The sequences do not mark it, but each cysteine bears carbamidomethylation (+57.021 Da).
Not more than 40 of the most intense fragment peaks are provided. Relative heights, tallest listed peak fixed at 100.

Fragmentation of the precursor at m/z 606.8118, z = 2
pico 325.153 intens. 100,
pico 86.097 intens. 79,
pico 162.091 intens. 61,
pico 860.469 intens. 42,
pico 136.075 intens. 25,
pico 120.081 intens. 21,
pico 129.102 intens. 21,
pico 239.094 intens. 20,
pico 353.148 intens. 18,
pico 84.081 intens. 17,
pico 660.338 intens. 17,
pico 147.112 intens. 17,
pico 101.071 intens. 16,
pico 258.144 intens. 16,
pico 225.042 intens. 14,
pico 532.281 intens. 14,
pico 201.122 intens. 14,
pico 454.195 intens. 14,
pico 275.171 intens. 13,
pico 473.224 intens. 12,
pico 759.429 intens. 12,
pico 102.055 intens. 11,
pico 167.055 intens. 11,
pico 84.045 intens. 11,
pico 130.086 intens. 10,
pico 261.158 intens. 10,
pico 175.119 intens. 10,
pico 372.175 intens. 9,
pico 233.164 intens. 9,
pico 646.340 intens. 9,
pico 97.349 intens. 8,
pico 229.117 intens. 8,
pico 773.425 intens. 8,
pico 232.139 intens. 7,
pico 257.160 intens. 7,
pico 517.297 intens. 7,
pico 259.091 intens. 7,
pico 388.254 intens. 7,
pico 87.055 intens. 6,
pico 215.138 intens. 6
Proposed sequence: [+26.0157]-YYTLEEIQK, more likely than not
Identified fragments:
pico 325.153 intens. 100 = a(2),
pico 86.097 intens. 79 = Imm-L/I,
pico 162.091 intens. 61 = a(1),
pico 860.469 intens. 42 = y(7),
pico 136.075 intens. 25 = Imm-Y,
pico 120.081 intens. 21 = none,
pico 129.102 intens. 21 = y(1)-H2O,
pico 239.094 intens. 20 = none,
pico 353.148 intens. 18 = b(2),
pico 84.081 intens. 17 = Imm-K-NH3,
pico 660.338 intens. 17 = none,
pico 147.112 intens. 17 = y(1),
pico 101.071 intens. 16 = Imm-Q,
pico 258.144 intens. 16 = y(2)-NH3,
pico 225.042 intens. 14 = none,
pico 532.281 intens. 14 = none,
pico 201.122 intens. 14 = none,
pico 454.195 intens. 14 = b(3),
pico 275.171 intens. 13 = y(2),
pico 473.224 intens. 12 = int. TLEE,
pico 759.429 intens. 12 = y(6),
pico 102.055 intens. 11 = Imm-E,
pico 167.055 intens. 11 = none,
pico 84.045 intens. 11 = Imm-E-H2O,
pico 130.086 intens. 10 = y(1)-NH3,
pico 261.158 intens. 10 = none,
pico 175.119 intens. 10 = none,
pico 372.175 intens. 9 = int. LEE,
pico 233.164 intens. 9 = none,
pico 646.340 intens. 9 = y(5),
pico 97.349 intens. 8 = none,
pico 229.117 intens. 8 = none,
pico 773.425 intens. 8 = none,
pico 232.139 intens. 7 = none,
pico 257.160 intens. 7 = y(2)-H2O,
pico 517.297 intens. 7 = y(4),
pico 259.091 intens. 7 = int. EE,
pico 388.254 intens. 7 = y(3),
pico 87.055 intens. 6 = none,
pico 215.138 intens. 6 = int. TL

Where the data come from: The biological source of the sample is Canis lupus lupus. Protease for the digest: trypsin. The data come from Q Exactive.